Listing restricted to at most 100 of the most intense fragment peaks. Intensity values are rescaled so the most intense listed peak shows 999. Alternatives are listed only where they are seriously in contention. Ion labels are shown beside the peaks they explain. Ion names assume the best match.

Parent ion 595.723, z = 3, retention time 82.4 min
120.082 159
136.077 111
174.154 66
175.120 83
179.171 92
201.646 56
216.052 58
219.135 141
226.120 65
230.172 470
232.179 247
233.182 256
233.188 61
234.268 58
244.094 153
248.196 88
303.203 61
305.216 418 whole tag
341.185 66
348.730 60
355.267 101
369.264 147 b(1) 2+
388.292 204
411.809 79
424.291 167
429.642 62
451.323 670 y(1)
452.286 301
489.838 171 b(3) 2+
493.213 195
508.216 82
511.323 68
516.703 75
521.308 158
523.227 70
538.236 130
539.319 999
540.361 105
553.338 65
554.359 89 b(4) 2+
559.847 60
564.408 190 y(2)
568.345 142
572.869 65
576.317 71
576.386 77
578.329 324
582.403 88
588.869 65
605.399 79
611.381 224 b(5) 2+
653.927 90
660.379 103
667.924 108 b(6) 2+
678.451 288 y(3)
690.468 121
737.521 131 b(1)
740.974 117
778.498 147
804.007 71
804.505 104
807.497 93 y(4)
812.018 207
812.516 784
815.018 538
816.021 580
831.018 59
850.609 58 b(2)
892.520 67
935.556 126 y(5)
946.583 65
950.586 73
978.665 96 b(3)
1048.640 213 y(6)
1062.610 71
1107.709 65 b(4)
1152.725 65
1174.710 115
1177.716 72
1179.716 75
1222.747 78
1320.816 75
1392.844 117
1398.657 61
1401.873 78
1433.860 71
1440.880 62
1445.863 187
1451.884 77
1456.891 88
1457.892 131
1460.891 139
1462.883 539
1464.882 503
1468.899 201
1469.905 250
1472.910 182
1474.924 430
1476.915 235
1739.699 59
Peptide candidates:
1) [TMTpro]-K[TMTpro]LQENLK[TMTpro] | 99%
Modifications: a TMTpro tag on the N-terminus, a TMTpro tag on K1 and a TMTpro tag on K7; Chemical formula: C62[13C]21H144N14[15N]6O21; Calculated monoisotopic mass: 1784.1342 Da; Matched intensity: 19%; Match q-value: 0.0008; From protein: (E3-independent) E2 ubiquitin-conjugating enzyme UBE2O (Ube2o, Q6ZPJ3); Position in protein: 856-862; Taxon: Mus musculus; Precursor neutral mass: 1784.147 Da; Order not fixed by the main ion series: none

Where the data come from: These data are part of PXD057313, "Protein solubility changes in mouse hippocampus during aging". The specimen is from Mus musculus. Recorded for this sample: run type: fraction series; material: hippocampus; fraction: 11. Protein cleavage by trypsin. Mass spectrometer Orbitrap Exploris 480, fragmentation HCD.